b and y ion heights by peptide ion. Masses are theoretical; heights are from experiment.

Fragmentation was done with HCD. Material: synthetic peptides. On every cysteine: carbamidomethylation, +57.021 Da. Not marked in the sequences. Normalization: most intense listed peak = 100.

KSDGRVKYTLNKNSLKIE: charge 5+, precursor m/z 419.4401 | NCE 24
148.060|80 = y1+;331.161|100 = b3+;386.227|40 = b7++;389.239|60 = y3+;464.265|40 = b12+++
473.272|60 = y8++;529.814|40 = y9++;580.338|40 = y10++;589.356|40 = y5+

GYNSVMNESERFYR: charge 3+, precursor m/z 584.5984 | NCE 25
175.119|1 = y1+;221.092|15 = b2+;335.135|4 = b3+;422.167|3 = b4+;429.217|2 = y6++
493.738|2 = y7++;521.235|1 = b5+;550.760|10 = y8++;616.280|74 = y9++;665.814|38 = y10++
709.330|59 = y11++;766.352|100 = y12++

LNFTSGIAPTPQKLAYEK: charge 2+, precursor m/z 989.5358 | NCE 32
147.113|12 = y1+;228.134|68 = b2+;276.155|12 = y2+;375.203|21 = b3+;439.219|21 = y3+
476.250|9 = b4+;510.256|21 = y4+;620.304|18 = b6+;623.340|29 = y5+;733.388|9 = b7+
751.435|12 = y6+;751.914|6 = y14++;802.438|9 = y15++;804.425|9 = b8+;875.972|6 = y16++
976.546|56 = y8+;1077.594|6 = y9+;1099.578|9 = b11+;1174.647|100 = y10+;1245.684|71 = y11+
1358.768|9 = y12+;1415.789|21 = y13+;1468.816|3 = b14+;1502.821|24 = y14+;1539.853|3 = b15+
1603.869|9 = y15+

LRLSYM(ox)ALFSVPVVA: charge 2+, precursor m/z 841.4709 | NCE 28
189.123|16 = y2+;385.245|72 = y4+;426.226|4 = b7++;482.768|12 = b8++;484.313|3 = y5+
556.302|11 = b9++;599.818|9 = b10++;649.352|2 = b11++;697.879|8 = b12++;747.413|4 = b13++
796.947|3 = b14++;851.444|7 = b7+;964.528|12 = b8+;1111.597|11 = b9+;1198.629|8 = b10+
1297.697|100 = b11+;1493.818|8 = b13+

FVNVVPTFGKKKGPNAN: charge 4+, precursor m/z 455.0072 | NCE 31
133.061|5 = y1+;204.098|1 = y2+;247.144|17 = b2+;361.187|72 = b3+;420.235|9 = y12+++
457.264|3 = y9++;460.255|33 = b4+;472.215|3 = y5+;530.799|13 = y10++;559.324|1 = b5+
581.322|14 = y11++;600.310|4 = y6+;629.849|100 = y12++;679.383|5 = y13++;728.405|4 = y7+
913.521|4 = y9+;1060.590|2 = y10+

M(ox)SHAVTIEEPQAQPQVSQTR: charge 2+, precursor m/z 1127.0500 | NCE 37
175.119|6 = y1+;372.134|39 = b3+;443.171|54 = b4+;491.257|15 = y4+;542.239|24 = b5+
590.326|5 = y5+;643.287|9 = b6+;815.437|46 = y7+;885.413|5 = b8+;943.496|13 = y8+
1239.644|100 = y11+;1368.687|26 = y12+;1497.729|46 = y13+;1610.813|16 = y14+;1711.861|45 = y15+
1810.929|11 = y16+;1881.966|10 = y17+

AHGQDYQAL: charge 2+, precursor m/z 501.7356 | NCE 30
132.102|70 = y1+;203.139|85 = y2+;209.103|15 = b2+;255.109|4 = b5++;336.640|32 = b6++
394.183|10 = b4+;400.670|25 = b7++;436.188|13 = b8++;509.210|62 = b5+;672.274|79 = b6+
800.332|100 = b7+;871.369|42 = b8+

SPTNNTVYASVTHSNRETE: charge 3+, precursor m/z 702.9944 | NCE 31
148.060|13 = y1+;185.092|41 = b2+;249.108|4 = y2+;286.140|15 = b3+;400.183|9 = b4+
436.696|30 = y7++;487.220|22 = y8++;514.226|9 = b5+;534.252|3 = y4+;536.755|6 = y9++
580.271|16 = y10++;615.273|8 = b6+;615.789|21 = y11++;648.295|19 = y5+;697.321|100 = y12++
714.342|8 = b7+;730.344|2 = b14++;735.327|50 = y6+;746.855|29 = y13++;797.379|26 = y14++
854.400|21 = y15++;872.386|39 = y7+;877.405|4 = b8+;911.422|23 = y16++;948.442|3 = b9+
961.946|25 = y17++;973.433|41 = y8+;1035.474|2 = b10+;1072.502|7 = y9+;1159.534|16 = y10+
1230.571|13 = y11+;1393.634|18 = y12+;1492.703|3 = y13+

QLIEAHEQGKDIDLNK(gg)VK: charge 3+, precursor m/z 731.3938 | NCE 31
147.113|27 = y1+;242.150|34 = b2+;246.181|13 = y2+;355.234|10 = b3+;488.319|11 = y3+
602.362|17 = y4+;622.354|12 = y10++;686.383|9 = y11++;715.446|26 = y5+;750.904|13 = y12++
819.434|48 = y13++;830.473|51 = y6+;854.952|40 = y14++;919.474|57 = y15++;943.557|13 = y7+
949.474|13 = b8+;976.016|100 = y16++;1058.584|36 = y8+

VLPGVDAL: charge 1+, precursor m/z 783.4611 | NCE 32
203.139|2 = y2+;213.160|3 = b2+;318.166|2 = y3+;367.234|4 = b4+;417.234|2 = y4+
466.302|2 = b5+;571.309|100 = y6+;652.366|2 = b7+;684.393|3 = y7+

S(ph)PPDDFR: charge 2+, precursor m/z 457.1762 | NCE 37
175.119|24 = y1+;322.187|100 = y2+;325.151|10 = y5++;373.677|6 = y6++;437.214|20 = y3+
552.241|22 = y4+;649.294|78 = y5+